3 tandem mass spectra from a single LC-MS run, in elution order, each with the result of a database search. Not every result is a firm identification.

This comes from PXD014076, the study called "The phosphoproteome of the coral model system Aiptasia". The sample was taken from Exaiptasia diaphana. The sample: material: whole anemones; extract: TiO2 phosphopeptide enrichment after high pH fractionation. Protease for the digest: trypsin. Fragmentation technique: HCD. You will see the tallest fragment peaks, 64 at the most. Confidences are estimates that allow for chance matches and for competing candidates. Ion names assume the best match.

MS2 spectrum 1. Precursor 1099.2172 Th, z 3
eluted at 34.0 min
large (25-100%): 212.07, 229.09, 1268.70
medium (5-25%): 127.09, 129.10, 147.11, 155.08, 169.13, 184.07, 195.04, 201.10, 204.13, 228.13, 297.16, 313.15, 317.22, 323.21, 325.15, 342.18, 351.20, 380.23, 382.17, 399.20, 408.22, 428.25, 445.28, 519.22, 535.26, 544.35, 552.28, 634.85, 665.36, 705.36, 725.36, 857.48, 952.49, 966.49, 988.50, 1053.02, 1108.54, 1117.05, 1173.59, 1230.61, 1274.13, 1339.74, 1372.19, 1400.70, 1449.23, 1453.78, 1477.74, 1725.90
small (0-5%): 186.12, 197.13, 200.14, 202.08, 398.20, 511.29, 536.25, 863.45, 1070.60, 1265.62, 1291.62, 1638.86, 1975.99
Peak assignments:
y1 +K 147.11
y2 +G 204.13
y3 +I 317.22
y4 +Q 445.28
y5 +V 544.35
y8 +PTD 857.48
y10 +GR 1070.60
y12 +PT 1268.70
y12^2 634.85
y13 +A 1339.74
y14 +N 1453.78
y16 +GQ 1638.86
y17 +S 1725.90
y17^2 863.45
y19 +SY 1975.99
y19^2 988.50
y20^2 +E 1053.02
y21^2 +Q 1117.05
y22^2 +I 1173.59
y23^2 +N 1230.61
y24^2 +S 1274.13
y26^2 +PV 1372.19
y27^2 +G 1400.70
y28^2 +P 1449.23
y29^2 +G 1477.74
b2 +NN 229.09
b3 +I 342.18
b4 +G 399.20
y1-H2O 129.10
y2-H2O 186.12
y4-NH3 428.25
y21-NH3^2 1108.54
y24-NH3^2 1265.62
b2-NH3 212.07
b3-NH3 325.15
b4-NH3 382.17
b6-H2O 535.26
b6-NH3 536.25
a2 201.10
int. GP-CO 127.09
int. GP 155.08
int. PV-CO 169.13
int. SN-H2O 184.07
int. PV 197.13
int. NI-CO 200.14
int. SN 202.08
int. NI 228.13
int. PGPV 351.20
int. PVSN 398.20
int. PVSNI 511.29
int. PGPVSN 552.28
Rank 1: NNIGPGPVSNIQESYSGQNAPTGRPTDVQIGK, probability 0.99

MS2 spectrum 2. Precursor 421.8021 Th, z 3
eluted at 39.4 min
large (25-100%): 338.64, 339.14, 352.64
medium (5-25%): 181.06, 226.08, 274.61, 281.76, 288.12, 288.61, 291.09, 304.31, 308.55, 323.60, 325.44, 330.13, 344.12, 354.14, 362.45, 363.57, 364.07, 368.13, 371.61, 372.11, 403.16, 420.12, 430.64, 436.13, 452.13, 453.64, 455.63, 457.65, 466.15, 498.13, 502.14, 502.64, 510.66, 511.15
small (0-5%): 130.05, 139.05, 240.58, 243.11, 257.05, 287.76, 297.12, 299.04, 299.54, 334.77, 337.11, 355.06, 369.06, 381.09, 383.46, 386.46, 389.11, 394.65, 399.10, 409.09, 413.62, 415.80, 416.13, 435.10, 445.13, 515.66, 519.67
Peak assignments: none
Rank 1: no reliable match

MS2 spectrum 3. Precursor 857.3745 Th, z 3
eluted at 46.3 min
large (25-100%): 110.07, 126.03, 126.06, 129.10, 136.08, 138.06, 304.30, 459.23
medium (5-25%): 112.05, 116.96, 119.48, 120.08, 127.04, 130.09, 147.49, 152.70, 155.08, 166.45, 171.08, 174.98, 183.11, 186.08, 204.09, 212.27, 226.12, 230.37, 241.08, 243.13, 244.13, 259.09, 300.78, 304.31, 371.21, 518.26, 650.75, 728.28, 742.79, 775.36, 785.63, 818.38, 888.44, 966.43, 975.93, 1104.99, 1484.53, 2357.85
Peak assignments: none
Rank 1: none found